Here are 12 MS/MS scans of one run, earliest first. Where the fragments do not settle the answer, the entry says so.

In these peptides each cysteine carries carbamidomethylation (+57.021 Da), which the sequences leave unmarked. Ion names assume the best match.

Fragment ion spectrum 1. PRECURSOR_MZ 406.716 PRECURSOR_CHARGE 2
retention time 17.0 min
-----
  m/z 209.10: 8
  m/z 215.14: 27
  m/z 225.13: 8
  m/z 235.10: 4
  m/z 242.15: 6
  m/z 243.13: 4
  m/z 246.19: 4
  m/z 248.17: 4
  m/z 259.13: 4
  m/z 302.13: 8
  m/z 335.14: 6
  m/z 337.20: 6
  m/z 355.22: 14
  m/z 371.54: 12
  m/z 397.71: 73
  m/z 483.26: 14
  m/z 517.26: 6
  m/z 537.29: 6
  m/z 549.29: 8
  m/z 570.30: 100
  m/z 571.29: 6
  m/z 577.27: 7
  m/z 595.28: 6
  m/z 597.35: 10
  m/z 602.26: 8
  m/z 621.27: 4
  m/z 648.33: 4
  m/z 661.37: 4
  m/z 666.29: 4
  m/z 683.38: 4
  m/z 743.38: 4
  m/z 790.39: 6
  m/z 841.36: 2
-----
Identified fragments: none
Likeliest peptide: unknown

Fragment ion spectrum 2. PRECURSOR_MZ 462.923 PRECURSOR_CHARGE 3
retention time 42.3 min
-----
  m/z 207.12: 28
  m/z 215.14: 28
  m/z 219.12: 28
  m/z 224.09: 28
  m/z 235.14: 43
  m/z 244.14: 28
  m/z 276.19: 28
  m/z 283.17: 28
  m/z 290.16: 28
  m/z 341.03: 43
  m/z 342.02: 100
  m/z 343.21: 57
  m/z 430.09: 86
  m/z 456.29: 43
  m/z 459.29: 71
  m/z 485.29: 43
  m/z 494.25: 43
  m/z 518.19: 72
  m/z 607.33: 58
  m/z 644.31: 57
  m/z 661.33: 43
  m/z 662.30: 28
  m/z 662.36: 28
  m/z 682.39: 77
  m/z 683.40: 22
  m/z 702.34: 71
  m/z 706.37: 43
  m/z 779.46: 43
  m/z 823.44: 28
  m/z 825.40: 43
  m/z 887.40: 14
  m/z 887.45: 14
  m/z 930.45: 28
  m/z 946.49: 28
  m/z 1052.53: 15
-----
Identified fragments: none
Likeliest peptide: no peptide assigned

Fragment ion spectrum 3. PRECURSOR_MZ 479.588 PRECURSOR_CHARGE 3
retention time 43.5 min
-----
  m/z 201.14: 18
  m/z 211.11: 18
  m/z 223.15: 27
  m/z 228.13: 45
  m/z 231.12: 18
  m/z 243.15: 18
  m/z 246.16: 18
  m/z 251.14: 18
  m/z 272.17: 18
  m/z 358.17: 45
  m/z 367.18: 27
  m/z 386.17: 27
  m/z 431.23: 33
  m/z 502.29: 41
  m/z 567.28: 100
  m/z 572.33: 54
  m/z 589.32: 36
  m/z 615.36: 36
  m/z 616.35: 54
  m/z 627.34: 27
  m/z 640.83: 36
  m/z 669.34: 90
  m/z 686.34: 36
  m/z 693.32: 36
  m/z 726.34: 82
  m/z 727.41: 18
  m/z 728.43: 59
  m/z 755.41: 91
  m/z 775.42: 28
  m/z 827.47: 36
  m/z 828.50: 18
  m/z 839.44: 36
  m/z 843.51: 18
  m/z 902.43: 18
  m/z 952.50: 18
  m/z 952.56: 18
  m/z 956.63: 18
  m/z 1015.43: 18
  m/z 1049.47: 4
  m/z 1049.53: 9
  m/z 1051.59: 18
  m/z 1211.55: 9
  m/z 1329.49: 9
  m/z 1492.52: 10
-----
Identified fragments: 246.16: y2 | 358.17: y3-NH3 | 386.17: b4 | 640.83: y11²⁺ | 669.34: y12²⁺ | 726.34: y6 | 839.44: y7 | 1051.59: y9
Likeliest peptide: VGDNVILHVDEAR
How sure: 0.90

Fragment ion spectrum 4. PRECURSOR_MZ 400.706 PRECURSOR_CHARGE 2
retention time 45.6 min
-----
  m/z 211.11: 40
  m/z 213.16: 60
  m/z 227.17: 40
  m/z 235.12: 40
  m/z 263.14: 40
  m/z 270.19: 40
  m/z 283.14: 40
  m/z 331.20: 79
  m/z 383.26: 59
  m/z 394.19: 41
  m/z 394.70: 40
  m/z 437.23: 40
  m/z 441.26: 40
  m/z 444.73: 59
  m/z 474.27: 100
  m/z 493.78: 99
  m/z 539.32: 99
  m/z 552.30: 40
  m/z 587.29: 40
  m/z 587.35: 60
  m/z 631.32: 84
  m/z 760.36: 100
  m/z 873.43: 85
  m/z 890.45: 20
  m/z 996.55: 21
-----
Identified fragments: none
Likeliest peptide: unassigned

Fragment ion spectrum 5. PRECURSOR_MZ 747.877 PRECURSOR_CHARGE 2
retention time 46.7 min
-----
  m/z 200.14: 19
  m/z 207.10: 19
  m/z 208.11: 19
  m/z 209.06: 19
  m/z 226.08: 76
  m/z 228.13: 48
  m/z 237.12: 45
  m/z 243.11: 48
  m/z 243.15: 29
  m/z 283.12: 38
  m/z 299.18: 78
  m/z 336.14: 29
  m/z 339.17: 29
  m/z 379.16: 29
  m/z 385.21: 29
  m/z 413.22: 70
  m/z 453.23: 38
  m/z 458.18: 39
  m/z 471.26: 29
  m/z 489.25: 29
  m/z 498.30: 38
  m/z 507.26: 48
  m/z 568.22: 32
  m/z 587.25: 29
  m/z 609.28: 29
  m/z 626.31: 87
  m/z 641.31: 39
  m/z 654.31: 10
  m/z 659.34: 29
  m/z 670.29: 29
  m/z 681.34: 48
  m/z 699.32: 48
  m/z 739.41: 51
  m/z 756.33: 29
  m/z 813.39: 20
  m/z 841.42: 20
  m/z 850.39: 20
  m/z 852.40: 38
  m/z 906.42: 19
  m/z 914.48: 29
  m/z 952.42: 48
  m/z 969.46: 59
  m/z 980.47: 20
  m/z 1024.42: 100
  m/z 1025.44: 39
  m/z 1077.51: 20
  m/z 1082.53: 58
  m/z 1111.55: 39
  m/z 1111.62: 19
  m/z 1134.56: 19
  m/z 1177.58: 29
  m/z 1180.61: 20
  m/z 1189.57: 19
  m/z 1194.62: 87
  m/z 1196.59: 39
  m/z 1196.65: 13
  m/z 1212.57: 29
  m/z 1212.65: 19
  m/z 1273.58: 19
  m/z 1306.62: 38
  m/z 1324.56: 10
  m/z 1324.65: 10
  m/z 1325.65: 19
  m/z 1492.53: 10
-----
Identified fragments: 299.18: b3 | 413.22: b4 | 654.31: y10-NH3²⁺ | 952.42: y7-NH3 | 969.46: y7 | 1082.53: y8 | 1196.59: y9 | 1324.65: y10
Likeliest peptide: GLQNLNLYFCPR
How sure: 0.50
Alternative assignments: none of these, 0.50

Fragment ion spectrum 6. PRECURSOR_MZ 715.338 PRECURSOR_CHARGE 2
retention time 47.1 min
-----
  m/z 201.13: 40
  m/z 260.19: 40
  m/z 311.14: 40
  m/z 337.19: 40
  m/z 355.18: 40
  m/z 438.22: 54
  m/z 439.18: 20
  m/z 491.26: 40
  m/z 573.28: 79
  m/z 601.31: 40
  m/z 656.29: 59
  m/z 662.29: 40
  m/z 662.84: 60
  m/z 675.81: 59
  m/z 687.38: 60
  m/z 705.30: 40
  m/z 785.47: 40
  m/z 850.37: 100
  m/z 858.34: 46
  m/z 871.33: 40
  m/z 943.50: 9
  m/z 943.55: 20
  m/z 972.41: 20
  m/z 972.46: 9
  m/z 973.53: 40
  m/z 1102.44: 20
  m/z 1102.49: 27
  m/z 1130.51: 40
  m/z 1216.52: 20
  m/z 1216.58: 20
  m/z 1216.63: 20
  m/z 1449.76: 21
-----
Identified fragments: none
Likeliest peptide: unknown

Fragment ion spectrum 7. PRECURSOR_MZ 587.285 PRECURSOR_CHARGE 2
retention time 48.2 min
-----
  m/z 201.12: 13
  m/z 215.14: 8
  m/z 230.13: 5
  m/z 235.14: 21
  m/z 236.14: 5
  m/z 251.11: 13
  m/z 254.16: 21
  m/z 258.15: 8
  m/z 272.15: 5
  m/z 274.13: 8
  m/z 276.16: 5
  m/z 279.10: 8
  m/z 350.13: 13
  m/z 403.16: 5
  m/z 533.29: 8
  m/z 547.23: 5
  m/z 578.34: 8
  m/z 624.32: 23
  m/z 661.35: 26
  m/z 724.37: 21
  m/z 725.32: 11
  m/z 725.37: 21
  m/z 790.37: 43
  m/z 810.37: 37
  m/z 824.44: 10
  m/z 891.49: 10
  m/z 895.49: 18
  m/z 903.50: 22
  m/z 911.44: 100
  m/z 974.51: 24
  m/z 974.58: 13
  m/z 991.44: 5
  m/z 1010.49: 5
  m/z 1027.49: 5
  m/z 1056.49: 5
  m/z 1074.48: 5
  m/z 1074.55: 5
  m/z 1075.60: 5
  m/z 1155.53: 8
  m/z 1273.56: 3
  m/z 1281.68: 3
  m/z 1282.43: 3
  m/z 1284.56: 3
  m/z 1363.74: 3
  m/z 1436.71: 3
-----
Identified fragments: 235.14: a2 | 624.32: y5 | 810.37: y7 | 911.44: y8 | 1056.49: y9-H2O | 1074.48: y9
Likeliest peptide: VYTGEFGCLK
How sure: 0.80
Alternative assignments: none of these, 0.20

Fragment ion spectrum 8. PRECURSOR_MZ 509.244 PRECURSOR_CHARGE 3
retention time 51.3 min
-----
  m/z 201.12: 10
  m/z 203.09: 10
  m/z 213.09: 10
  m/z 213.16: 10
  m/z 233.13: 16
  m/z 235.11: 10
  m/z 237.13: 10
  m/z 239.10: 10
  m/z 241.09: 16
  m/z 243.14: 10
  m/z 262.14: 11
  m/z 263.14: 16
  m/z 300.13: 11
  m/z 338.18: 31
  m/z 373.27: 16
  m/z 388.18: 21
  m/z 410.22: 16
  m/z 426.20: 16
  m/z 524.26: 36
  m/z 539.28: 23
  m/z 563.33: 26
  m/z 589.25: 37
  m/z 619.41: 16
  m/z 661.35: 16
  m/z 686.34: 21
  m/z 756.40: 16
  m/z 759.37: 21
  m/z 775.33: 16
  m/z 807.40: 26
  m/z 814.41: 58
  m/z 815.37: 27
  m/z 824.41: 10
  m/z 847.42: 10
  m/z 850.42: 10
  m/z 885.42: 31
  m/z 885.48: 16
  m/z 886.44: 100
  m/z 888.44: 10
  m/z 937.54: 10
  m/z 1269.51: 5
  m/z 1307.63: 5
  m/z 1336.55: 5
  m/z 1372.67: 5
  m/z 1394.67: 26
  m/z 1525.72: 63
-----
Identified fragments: none
Likeliest peptide: no peptide assigned

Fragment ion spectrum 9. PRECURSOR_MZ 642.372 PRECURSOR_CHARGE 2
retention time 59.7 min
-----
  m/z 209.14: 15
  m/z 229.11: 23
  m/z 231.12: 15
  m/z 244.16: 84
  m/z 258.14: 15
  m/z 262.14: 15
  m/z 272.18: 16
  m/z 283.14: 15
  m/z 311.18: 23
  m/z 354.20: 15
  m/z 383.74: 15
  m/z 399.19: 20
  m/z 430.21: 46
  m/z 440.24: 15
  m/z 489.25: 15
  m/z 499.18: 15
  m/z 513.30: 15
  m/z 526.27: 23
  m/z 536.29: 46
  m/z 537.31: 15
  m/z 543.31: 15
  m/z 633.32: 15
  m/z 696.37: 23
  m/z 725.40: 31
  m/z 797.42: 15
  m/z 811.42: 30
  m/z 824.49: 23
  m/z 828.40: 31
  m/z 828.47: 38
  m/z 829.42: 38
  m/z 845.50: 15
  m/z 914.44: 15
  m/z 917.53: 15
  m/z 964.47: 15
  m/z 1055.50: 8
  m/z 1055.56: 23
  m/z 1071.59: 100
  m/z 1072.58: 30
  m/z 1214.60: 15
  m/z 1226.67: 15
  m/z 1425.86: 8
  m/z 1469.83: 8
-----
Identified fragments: none
Likeliest peptide: no peptide assigned

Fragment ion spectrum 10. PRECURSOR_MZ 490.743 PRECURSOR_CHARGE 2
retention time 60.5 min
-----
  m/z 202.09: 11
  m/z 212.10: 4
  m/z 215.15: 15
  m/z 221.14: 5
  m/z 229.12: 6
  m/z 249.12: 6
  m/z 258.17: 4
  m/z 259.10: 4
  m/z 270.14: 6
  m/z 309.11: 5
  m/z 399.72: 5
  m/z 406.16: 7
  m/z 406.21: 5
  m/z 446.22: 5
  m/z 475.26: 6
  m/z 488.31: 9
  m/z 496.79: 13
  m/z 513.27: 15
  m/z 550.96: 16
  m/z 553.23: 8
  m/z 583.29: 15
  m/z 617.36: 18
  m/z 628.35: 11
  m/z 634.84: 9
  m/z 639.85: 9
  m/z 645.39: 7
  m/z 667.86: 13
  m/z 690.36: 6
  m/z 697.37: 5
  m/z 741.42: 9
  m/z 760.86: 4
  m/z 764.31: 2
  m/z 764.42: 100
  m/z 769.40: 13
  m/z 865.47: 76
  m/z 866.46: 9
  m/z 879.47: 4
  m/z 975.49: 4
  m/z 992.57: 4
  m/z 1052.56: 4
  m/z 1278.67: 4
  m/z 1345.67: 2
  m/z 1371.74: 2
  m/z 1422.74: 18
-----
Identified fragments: none
Likeliest peptide: unassigned

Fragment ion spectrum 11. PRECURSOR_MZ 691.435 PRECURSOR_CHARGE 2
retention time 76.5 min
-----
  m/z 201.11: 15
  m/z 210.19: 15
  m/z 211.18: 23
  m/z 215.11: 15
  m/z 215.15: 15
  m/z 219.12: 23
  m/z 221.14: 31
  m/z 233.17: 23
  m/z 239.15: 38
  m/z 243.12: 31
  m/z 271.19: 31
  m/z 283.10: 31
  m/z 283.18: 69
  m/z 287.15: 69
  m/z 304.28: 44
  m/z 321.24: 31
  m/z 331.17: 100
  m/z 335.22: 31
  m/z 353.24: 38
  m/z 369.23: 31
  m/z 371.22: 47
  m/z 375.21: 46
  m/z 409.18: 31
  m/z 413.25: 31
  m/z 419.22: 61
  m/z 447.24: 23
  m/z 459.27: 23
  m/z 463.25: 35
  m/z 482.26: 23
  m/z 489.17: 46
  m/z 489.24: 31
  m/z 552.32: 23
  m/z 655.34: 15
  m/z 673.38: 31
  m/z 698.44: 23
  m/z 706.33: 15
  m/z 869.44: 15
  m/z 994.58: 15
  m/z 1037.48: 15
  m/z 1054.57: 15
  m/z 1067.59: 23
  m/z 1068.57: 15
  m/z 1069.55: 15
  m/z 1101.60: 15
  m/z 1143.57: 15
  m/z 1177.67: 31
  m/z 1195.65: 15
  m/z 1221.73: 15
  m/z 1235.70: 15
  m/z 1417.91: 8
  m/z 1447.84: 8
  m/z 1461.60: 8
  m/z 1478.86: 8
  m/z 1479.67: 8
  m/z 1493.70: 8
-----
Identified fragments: none
Likeliest peptide: none found

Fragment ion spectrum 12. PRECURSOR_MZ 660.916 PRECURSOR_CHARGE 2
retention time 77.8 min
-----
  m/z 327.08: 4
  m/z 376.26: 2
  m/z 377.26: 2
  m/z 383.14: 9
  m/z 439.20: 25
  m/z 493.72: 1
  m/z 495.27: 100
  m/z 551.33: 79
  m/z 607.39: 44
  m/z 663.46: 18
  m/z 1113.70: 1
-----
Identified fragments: none
Likeliest peptide: not identified

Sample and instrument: The sample was prepared from Oncorhynchus mykiss. The protein sample was treated with trypsin for digestion. The mass spectrometer was TripleTOF 5600.